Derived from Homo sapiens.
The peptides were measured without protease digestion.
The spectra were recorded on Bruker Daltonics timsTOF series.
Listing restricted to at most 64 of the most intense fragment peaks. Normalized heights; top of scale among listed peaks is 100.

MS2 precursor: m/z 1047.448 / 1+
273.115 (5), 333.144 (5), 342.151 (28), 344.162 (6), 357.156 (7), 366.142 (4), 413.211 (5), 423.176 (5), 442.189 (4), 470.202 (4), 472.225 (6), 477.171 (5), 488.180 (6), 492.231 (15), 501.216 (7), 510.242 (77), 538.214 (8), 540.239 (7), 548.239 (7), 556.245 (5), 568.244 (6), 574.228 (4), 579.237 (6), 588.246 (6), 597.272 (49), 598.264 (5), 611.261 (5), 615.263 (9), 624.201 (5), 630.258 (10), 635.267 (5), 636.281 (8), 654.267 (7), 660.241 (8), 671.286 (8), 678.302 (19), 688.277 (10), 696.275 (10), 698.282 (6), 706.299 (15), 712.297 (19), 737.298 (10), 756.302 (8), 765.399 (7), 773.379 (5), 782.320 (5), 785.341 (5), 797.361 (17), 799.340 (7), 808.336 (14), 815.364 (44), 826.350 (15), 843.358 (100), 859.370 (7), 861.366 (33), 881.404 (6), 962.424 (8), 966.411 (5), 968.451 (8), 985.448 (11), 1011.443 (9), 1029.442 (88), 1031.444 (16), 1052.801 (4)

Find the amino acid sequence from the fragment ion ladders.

Converting the precursor at m/z 1047.448 (1+) to neutral mass gives 1046.441 Da.

Reading the y ions from the C-terminus, with water plus a proton (19.018) as the start:
y2 342.151: +323.133 = possibly H + W
y4 510.242: +168.091 = possibly A + P
y5 597.272: +87.030 = S
y6 712.297: +115.025 = D
y7 859.370: +147.073 = F
Spacing between the final y ion and MH+: 188.08 = possibly G + M, or S + T

Stepping through the b ions from the N-terminus, beginning from a proton (1.007):
b? 538.214: +537.207 = residues not identified by this step
b? 635.267: +97.053 = P
b? 706.299: +71.032 = A
b? 843.358: +137.059 = H
Beyond the last b ion, up to the whole peptide (MH+, less water): 186.08 = W

That gives [188.08]FDSPAHW; these steps do not settle the rest.

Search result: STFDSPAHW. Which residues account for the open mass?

ST weighs 188.080, for the gap of 188.08.
The peptide's calculated mass is 1046.446 Da.

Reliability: confident, 99%
Annotation: y2+ = 342.15, y4-H2O+ = 492.23, y4+ = 510.24, b5+ = 538.21, y5+ = 597.27, b6+ = 635.27, a7+ = 678.30, b7-H2O+ = 688.28, b7+ = 706.30, y6+ = 712.30, a8+ = 815.36, b8+ = 843.36, y7+ = 859.37, parent-H2O+ = 1029.44